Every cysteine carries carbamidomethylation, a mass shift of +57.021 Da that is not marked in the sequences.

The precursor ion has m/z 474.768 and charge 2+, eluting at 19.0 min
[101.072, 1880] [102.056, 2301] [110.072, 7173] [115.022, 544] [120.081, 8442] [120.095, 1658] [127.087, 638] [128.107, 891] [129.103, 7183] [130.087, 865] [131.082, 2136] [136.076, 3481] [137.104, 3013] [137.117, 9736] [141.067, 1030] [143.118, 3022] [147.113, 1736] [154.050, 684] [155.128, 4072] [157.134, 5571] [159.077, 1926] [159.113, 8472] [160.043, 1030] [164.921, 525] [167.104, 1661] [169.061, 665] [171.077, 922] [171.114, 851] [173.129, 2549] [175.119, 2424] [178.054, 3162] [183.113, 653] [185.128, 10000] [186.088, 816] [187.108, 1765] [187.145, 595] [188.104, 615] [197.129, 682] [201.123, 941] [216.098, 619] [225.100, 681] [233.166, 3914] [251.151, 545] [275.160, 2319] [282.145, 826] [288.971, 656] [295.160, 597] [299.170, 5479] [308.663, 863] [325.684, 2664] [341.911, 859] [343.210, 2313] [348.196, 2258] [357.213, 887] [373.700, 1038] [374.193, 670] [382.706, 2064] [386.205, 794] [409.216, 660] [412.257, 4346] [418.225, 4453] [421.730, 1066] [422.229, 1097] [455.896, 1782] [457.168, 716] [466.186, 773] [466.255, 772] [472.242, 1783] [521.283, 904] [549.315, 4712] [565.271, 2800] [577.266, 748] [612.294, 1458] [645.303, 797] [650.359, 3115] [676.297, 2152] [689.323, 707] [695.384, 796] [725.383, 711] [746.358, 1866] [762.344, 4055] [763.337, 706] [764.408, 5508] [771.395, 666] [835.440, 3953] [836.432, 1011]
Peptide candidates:
1. IANTHLNR[+10.0083]: 99%
Modified residues: a heavy SILAC label on R8; Elemental formula: C33[13C]6H67N11[15N]4O12; Monoisotopic mass: 947.5176 Da; Matched intensity: 34%; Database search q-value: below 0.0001; Protein match: Kinesin-like protein KIF23 (KIF23, Q02241); Neutral mass: 947.521 Da; Stretches of unproven order: none
Assignments: b2 at 185.128; H immonium at 110.072; a2 at 157.134; b7 at 764.408; b3 at 299.170; y4 at 549.315; y7++ at 418.225; y3 at 412.257; y7 at 835.440; b6 at 650.359; b6++ at 325.684; y4++ at 275.160; b7++ at 382.706; b7-H2O++ at 373.700; b3-NH3 at 282.145; precursor-NH3++ at 466.255; b7-NH3++ at 374.193; y7-H2O++ at 409.216

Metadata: The sample: organism: Homo sapiens; hepatitis C virus; strain: Huh7.5; material: cell lysate streptavidin pull-down; extract: biotinylated proteins, streptavidin enrichment, in-gel trypsin digest. Enzyme used for proteolysis: trypsin. Spectra from Q Exactive, fragmentation method HCD.